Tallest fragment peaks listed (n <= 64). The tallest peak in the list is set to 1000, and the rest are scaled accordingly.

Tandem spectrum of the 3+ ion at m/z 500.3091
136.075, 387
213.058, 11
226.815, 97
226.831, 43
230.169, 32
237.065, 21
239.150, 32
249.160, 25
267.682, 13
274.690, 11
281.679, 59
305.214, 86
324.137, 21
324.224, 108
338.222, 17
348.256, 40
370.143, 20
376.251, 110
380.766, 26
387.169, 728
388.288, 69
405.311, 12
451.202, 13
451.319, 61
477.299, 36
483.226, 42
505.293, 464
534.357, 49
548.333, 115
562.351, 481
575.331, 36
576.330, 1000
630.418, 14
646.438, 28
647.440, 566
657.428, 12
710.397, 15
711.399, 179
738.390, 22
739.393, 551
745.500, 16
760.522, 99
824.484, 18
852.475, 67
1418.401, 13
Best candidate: (+304.21)-AEAYILT(-18.01)K(+304.21), 90%
Modifications: a TMTpro tag on the N-terminus, dehydration on T7 and a TMTpro tag on K8 | Mass error: +0.2 ppm | Explained intensity: 68% | Bond coverage: 7 of 7 | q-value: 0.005 | Protein match: Elongation factor Tu (tuf, Q6MJ00) | Protein's organism: Bdellovibrio bacteriovorus | Order not fixed by the main ion series: none
Identified fragments: 136.075 -> Imm-Y, 267.682 -> y2^2, 305.214 -> cleaved tag, 324.224 -> y3^2, 348.256 -> a1, 376.251 -> b1, 380.766 -> y4^2, 451.319 -> y1, 477.299 -> a2, 505.293 -> b2, 534.357 -> y2, 548.333 -> a3, 576.330 -> b3, 630.418 -> y3-NH3, 647.440 -> y3, 711.399 -> a4, 739.393 -> b4, 760.522 -> y4, 824.484 -> a5, 852.475 -> b5

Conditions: Digestion: trypsin. Instrument used: Orbitrap Fusion Lumos.